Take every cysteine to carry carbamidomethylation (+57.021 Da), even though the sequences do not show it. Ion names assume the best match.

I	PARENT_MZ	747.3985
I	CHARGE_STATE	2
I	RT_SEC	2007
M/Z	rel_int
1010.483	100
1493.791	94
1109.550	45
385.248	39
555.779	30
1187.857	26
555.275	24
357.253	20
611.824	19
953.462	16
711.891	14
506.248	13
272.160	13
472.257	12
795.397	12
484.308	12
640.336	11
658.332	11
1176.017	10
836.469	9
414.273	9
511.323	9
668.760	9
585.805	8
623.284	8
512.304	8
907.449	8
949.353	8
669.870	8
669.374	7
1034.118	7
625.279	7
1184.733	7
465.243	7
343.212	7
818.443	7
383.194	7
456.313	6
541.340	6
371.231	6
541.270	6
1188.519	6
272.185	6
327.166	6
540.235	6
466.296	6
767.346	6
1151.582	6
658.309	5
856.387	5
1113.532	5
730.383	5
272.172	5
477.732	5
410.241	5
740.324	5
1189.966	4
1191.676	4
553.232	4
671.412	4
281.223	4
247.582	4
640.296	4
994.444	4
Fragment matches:
272.172 → y2 +PR
343.212 → y3 +A
472.257 → y4 +E
658.332 → y5 +W
795.397 → y6 +H
953.462 → y8 +GT
1010.483 → y9 +G
1109.550 → y10 +V
555.275 → y10 2+
711.891 → y13 2+ +SIL
272.160 → b3 +ASI
385.248 → b4 +L
484.308 → b5 +V
541.340 → b6 +G
836.469 → b9 +GTH
1151.582 → b11 +WE
611.824 → b12 2+ +A
466.296 → b5-H2O
818.443 → b9-H2O
357.253 → a4
1493.791 → p
555.779 → y10 2+ isotope
Likeliest peptide: ASILVGGTHWEAPR
ID confidence: 99%
Formula: C67H104N20O19
Monoisotopic mass: 1492.7787 Da
Precursor error: +2.5 ppm
Intensity explained: 63%
Cleavages seen: 10 of 13
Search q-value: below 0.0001
Organism: Caulobacter vibrioides
Residues whose order the peaks leave open: S2-I3, G7-T8, P13-R14

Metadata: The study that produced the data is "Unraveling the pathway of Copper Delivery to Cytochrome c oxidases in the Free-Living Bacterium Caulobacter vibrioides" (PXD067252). The biological material was derived from Caulobacter vibrioides NA1000. The sample: strain: NA1000; material: whole cells. Proteolysis was carried out with trypsin. MS instrument: timsTOF Pro.